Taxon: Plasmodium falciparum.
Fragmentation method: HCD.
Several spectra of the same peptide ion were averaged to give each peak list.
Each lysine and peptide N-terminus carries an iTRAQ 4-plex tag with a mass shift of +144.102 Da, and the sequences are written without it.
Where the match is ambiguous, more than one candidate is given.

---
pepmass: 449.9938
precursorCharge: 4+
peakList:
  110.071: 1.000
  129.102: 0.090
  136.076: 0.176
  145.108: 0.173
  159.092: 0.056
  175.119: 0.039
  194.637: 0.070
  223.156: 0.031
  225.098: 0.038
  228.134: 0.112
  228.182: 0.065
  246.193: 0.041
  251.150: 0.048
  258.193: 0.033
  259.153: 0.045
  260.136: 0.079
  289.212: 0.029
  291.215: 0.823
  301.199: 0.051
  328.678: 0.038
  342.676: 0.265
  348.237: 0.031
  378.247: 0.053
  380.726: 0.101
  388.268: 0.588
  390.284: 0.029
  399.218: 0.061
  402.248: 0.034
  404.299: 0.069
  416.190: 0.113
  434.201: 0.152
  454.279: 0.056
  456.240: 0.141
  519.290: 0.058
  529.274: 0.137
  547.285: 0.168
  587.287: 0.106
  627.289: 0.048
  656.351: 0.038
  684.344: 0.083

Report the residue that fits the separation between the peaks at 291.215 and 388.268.
The difference is 97.053, which corresponds to proline (P), residue mass 97.053.

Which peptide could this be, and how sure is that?
1) DSSIHLNFDHVPK - 99%

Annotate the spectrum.
110.071 = immonium H; 291.215 = y1; 388.268 = y2; 342.676 = b5^2; 145.108 = tag ion; 547.285 = b4; 434.201 = b3; 456.240 = b7^2; 529.274 = b4-18; 416.190 = b3-18; 228.134 = int(LN); 587.287 = b9^2; 684.344 = b5; 260.136 = b1; 194.637 = y2^2; 399.218 = b6^2; 519.290 = a4; 251.150 = int(IH); 656.351 = a5; 223.156 = int(IH-28)

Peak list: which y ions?
y1 and y2.

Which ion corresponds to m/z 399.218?
That's b6^2 at m/z 399.218, in other words the first 6 residues (DSSIHL), charge 2+.